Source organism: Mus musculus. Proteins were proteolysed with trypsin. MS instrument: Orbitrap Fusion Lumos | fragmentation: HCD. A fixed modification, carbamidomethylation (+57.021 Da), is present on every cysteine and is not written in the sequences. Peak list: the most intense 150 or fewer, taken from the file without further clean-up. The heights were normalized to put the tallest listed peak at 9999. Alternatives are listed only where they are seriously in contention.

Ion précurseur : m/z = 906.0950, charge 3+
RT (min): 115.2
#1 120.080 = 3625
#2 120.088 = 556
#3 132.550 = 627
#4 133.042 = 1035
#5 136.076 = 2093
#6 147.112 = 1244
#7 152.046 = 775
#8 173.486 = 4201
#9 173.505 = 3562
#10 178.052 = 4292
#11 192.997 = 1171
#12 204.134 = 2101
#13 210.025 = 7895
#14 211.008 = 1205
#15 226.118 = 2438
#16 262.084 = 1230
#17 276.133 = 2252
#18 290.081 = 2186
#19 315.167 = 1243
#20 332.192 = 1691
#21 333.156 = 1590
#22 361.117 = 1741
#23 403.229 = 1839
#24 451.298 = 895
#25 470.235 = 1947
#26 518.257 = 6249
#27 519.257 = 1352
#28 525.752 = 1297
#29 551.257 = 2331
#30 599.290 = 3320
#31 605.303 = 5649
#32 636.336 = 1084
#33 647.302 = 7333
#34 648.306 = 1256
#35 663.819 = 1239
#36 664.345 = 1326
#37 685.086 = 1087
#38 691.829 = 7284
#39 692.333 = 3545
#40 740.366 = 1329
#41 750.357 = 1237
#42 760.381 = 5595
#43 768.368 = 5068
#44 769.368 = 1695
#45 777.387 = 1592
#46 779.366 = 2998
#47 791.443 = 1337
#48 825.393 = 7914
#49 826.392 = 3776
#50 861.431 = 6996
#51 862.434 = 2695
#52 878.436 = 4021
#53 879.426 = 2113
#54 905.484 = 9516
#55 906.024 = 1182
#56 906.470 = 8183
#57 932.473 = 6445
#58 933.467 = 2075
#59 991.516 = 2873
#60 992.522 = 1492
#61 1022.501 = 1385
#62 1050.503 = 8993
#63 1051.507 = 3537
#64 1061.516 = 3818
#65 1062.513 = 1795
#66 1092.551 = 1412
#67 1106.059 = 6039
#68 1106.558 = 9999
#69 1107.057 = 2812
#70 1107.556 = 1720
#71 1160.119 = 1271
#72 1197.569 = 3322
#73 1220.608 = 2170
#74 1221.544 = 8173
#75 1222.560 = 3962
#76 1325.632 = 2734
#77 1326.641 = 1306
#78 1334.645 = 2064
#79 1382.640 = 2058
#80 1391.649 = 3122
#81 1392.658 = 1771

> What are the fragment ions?
y1 (147.11) | y2 (204.13) | y3 (332.19) | y5 (518.26) | y6 (647.30) | y7 (760.38) | y8 (861.43) | y9 (932.47) | y10 (1061.52) | y11 (1221.54) | y12 (1334.65) | y13 (1391.65) | b5 (605.30) | b6 (768.37) | b7 (825.39) | b9 (1050.50) | b9++ (525.75) | b10 (1197.57) | b10++ (599.29) | b11 (1325.63) | b12 (1382.64) | b12++ (691.83) | y3-NH3 (315.17) | b6-H2O (750.36) | a9 (1022.50) | int(PQ) (226.12) | int(CE-CO) (262.08) | int(QF) (276.13) | int(CE) (290.08) | int(FQG) (333.16) | int(CEA) (361.12) | immonium F (120.08) | immonium C(cam) (133.04) | immonium Y (136.08) | y5 iso1 (519.26) | y6 iso1 (648.31) | b12++ iso1 (692.33) | b6 iso1 (769.37) | b7 iso1 (826.39) | y8 iso1 (862.43) | b9 iso1 (1051.51) | y10 iso1 (1062.51) | b11 iso1 (1326.64) | y13 iso1 (1392.66)

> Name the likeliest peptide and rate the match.
LRGYDYGPQFQGICEATLEGEQGK - 0.99

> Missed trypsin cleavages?
Uncut after R2; total 1.

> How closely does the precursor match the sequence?
theoretical_mz=906.0939; error=+1.2 ppm.

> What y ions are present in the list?
y1, y2, y3, y5, y6, y7, y8, y9, y10, y11, y12 and y13.